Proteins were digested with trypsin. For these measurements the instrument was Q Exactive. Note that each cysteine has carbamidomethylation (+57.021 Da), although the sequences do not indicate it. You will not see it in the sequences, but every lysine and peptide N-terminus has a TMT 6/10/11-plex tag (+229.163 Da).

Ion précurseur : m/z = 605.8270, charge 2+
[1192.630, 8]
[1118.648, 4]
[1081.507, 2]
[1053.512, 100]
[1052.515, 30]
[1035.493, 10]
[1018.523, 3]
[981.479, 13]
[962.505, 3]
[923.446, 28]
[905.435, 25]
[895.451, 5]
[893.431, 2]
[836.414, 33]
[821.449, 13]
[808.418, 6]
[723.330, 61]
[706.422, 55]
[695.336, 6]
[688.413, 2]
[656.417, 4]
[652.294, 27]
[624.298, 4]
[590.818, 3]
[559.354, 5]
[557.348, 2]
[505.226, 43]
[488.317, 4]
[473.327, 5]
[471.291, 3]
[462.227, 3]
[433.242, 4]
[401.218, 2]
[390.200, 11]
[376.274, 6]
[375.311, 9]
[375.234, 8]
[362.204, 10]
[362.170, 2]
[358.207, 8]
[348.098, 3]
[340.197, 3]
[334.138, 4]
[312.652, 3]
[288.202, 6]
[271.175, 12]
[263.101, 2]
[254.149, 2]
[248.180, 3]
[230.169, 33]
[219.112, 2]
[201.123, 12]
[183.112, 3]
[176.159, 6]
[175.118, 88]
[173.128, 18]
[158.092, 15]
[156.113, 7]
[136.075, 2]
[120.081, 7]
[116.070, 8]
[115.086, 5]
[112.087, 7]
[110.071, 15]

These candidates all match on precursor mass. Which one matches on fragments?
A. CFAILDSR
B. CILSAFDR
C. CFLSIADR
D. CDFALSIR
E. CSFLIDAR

D, sequence CDFALSIR.

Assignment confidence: 99%
Fragment ions:
| m/z | ion |
|---|---|
| 112.087 | immonium R-NH3 |
| 120.081 | immonium F |
| 158.092 | y1-NH3 |
| 173.128 | int LS-CO |
| 175.118 | y1 |
| 183.112 | int LS-H2O |
| 201.123 | int LS |
| 219.112 | int FA |
| 230.169 | tag ion |
| 263.101 | int DF |
| 271.175 | y2-NH3 |
| 288.202 | y2 |
| 334.138 | int DFA |
| 358.207 | y3-NH3 |
| 362.204 | a1 |
| 375.234 | y3 |
| 390.200 | b1 |
| 471.291 | y4-NH3 |
| 488.317 | y4 |
| 505.226 | b2 |
| 559.354 | y5 |
| 624.298 | a3 |
| 652.294 | b3 |
| 688.413 | y6-H2O |
| 695.336 | a4 |
| 706.422 | y6 |
| 723.330 | b4 |
| 808.418 | a5 |
| 821.449 | y7 |
| 836.414 | b5 |
| 895.451 | a6 |
| 905.435 | b6-H2O |
| 923.446 | b6 |
| 1018.523 | b7-H2O |